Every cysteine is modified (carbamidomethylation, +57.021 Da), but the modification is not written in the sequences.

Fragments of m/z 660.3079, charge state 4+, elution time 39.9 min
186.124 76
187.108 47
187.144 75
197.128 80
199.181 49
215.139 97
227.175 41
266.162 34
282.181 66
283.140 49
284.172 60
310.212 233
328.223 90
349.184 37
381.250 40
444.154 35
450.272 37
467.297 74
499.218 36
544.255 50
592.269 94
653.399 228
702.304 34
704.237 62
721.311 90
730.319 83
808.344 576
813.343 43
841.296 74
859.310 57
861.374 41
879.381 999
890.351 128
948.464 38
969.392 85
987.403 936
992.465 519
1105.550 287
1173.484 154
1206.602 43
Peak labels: y2 +HK = 284.172; y4 +ME = 544.255; y6 +AD = 730.319; y7 +C = 890.351; y8 +P = 987.403; y9 +W = 1173.484; b2 +SV = 187.108; b7 = 653.399; y2-H2O = 266.162; y8-H2O = 969.392; int. PLA = 282.181; int. PGQ = 283.140; int. PCAD = 444.154; int. PGQTD = 499.218; int. PCADME = 704.237
Interpretation: SVGKPLAPGQTDEGQWPCADMEHK, highly likely, 90%
Precursor mass error: +2.8 ppm
Matched intensity: 35%
Cleavages seen: 8 of 23
Precursor neutral mass: 2637.202 Da

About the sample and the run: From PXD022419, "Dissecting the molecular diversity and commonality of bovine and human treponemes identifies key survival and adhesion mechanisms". Sample conditions: organism: Treponema phagedenis; material: cell pellet. Proteins were cut into peptides with trypsin. The data come from Q Exactive.